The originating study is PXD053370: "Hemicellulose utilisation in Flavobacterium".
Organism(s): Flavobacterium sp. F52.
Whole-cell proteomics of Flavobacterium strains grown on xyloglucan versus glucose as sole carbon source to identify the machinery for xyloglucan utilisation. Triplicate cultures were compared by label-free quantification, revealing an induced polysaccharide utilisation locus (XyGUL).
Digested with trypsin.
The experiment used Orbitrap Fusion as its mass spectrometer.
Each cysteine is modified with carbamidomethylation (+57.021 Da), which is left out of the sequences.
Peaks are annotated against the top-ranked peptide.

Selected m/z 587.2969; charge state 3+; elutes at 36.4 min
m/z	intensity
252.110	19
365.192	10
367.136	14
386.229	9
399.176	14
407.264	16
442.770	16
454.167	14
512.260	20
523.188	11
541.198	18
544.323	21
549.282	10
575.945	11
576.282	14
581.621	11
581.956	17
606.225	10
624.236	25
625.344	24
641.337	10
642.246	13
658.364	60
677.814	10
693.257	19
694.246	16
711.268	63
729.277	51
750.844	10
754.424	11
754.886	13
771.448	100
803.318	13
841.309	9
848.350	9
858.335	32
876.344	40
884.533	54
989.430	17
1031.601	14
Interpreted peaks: y3 = 407.264, y4 = 544.323, y5 = 658.364, y6 = 771.448, y6^2 = 386.229, y7 = 884.533, y7^2 = 442.770, y8 = 1031.601, y13^2 = 754.886, y14^3 = 549.282, b2 = 252.110, b3 = 367.136, b4 = 454.167, b5 = 541.198, b6 = 642.246, b7 = 729.277, b8 = 876.344, b9 = 989.430, b13^2 = 750.844, y5-NH3 = 641.337, y6-NH3 = 754.424, b5-H2O = 523.188, b6-H2O = 624.236, b7-H2O = 711.268, b8-H2O = 858.335, a8 = 848.350, parent-NH3^3 = 581.621, internal LNH = 365.192, internal NHF = 399.176, internal LNHF = 512.260, parent-NH3^3 M+1 = 581.956
Best hit: NHDSSTSFLLNHFLK
Est. probability: 0.98
Precursor error: -0.0 ppm
Intensity explained: 85%
From protein: Glucose-6-phosphate isomerase (pgi, A0AAC9D3M2)
Position in protein: 531-545